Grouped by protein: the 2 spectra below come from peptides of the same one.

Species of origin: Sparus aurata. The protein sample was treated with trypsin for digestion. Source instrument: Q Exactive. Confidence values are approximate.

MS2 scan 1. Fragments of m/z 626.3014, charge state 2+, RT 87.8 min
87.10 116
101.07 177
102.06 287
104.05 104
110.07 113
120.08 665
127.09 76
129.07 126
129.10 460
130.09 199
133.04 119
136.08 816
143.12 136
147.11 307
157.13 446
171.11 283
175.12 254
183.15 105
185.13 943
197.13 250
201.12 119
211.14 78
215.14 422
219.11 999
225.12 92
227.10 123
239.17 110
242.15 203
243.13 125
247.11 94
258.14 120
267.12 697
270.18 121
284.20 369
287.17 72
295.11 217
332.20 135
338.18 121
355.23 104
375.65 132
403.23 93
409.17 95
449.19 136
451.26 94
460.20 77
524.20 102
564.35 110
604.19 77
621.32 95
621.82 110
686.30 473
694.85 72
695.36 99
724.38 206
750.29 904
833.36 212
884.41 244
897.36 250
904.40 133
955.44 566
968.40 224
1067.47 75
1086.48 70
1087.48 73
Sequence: IAVAFPEDM[Oxidation]DK [0.99]
Annotated peaks:
185.13	b2
750.29	y6
120.08	immonium F
686.30	y6-CH4SO
129.10	y1-H2O
157.13	a2
284.20	b3
147.11	y1
102.06	immonium E
897.36	y7
968.40	y8
833.36	y7-CH4SO
242.15	int. AVA
130.09	y1-NH3
449.19	y7++
904.40	y8-CH4SO
375.65	y6++
104.05	immonium M
355.23	b4
524.20	y4
409.17	y3
604.19	int. PEDM[Oxidation]D
460.20	y4-CH4SO
1067.47	y9
Looks chimeric with: YMAC[Carbamidomethyl]C[Carbamidomethyl]LLYR, charge 2, m/z 625.28; its peaks: y1 175.12, b2 295.11, y2 338.18, y3 451.26, y4 564.35, y5 724.38, y6 884.41, y7 955.44, y8 1086.48

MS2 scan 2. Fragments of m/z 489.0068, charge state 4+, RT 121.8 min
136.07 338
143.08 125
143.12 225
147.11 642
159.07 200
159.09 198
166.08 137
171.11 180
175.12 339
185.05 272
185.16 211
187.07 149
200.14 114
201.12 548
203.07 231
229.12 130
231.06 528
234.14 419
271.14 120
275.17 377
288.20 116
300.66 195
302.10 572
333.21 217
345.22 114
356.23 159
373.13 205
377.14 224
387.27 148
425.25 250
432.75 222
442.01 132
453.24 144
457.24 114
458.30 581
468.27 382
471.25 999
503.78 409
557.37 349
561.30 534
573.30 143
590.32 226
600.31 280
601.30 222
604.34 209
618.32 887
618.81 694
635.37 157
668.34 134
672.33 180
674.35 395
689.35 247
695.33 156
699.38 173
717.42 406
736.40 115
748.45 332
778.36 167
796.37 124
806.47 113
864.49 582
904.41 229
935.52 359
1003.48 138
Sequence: KLNDFVDDAAFIRDVSK [0.99]
Annotated peaks:
471.25	b4
618.32	b5
618.81	y11++
147.11	y1
864.49	y7
302.10	int. DDA
561.30	y10++
231.06	int. DD
234.14	y2
503.78	y9++
717.42	y6
468.27	y8++
935.52	y8
600.31	b5-H2O
203.07	int. DD-CO
590.32	a5
377.14	int. NDF
601.30	b5-NH3
432.75	y7++
333.21	y3
604.34	y5
373.13	int. DDAA
159.07	int. DA-CO
300.66	b5-H2O++
699.38	b6-H2O
356.23	b3
187.07	int. DA
453.24	b4-H2O
668.34	y12++
143.08	int. AA

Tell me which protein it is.
Alpha-1,4 glucan phosphorylase (PYGL, A0A671WE08).

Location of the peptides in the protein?
IAVAFPEDMDK (413-423), KLNDFVDDAAFIRDVSK (519-535).

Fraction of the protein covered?
The covered part amounts to 28 of 944 residues (3%).